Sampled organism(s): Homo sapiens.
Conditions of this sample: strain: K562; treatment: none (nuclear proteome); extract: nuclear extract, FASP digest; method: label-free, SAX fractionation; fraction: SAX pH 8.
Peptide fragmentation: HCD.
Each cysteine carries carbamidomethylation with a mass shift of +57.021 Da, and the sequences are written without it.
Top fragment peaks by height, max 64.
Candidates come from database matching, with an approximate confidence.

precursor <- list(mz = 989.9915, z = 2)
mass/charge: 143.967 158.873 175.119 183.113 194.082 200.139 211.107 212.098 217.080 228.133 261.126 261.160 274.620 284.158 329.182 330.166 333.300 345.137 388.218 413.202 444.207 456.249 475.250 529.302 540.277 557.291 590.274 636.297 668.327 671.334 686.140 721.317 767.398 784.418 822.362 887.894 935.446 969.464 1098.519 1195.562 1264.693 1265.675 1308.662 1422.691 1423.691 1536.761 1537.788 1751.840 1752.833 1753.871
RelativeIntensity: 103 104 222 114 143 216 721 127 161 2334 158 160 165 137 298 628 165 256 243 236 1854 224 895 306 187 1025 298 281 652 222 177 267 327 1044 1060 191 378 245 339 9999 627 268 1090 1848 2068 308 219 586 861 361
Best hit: VQTDINLPYLTMDSSGPK (confidence 0.99)
Calculated monoisotopic mass: 1977.9717 Da
Precursor mass error: -1.7 ppm
Source protein: Stress-70 protein, mitochondrial (HSPA9, P38646)
Residues: 323-340
Neutral mass: 1977.968 Da
Assigned peaks: y(4) = 388.218, y(5) = 475.250, y(6) = 590.274, y(7) = 721.317, y(8) = 822.362, y(9) = 935.446, y(10) = 1098.519, y(11) = 1195.562, y(13) = 1422.691, y(16) = 1751.840, b(2) = 228.133, b(3) = 329.182, b(4) = 444.207, b(5) = 557.291, b(6) = 671.334, b(7) = 784.418, y(3)-NH3 = 284.158, b(2)-NH3 = 211.107, b(7)-NH3 = 767.398, a(2) = 200.139, TD internal = 217.080, TDI internal = 330.166, QTD internal = 345.137, y(13)+i = 1423.691, y(16)+i = 1752.833